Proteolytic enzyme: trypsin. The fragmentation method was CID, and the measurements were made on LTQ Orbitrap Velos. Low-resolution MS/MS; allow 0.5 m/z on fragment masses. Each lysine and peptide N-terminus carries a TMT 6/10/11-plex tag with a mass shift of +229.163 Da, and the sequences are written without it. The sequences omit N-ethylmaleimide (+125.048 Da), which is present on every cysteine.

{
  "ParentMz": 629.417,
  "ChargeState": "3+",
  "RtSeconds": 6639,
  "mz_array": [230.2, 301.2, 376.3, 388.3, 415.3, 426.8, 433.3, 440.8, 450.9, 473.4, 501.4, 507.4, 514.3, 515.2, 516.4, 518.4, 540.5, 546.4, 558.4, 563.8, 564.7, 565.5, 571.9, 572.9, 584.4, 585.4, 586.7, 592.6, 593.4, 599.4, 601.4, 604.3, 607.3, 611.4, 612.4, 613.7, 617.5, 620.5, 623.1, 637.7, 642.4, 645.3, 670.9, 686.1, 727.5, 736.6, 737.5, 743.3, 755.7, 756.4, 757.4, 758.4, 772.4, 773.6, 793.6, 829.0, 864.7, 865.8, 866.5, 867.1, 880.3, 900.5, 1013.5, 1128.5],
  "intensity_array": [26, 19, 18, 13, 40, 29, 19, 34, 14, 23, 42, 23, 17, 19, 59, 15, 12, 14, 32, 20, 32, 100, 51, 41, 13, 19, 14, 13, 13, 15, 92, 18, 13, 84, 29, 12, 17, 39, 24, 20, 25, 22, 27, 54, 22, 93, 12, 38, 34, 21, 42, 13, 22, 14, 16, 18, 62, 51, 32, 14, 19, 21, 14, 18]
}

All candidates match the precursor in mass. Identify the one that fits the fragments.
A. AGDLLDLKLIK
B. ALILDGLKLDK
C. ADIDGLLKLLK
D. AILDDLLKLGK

The peptide is AILDDLLKLGK (D). Match counts for b and y ions: 7 for A, 7 for B, 6 for C and 13 for D.

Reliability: 99%
Peaks accounted for:
376.3  y1+
433.3  y2+
546.4  y3+
565.5  y6++
623.1  y7++
793.6  y10++
301.2  b1+
642.4  b4+
757.4  b5+
670.9  b8++
727.5  b9++
756.4  b10++
415.3  y2-H2O+
426.8  b6-H2O++
758.4  b5+ isotope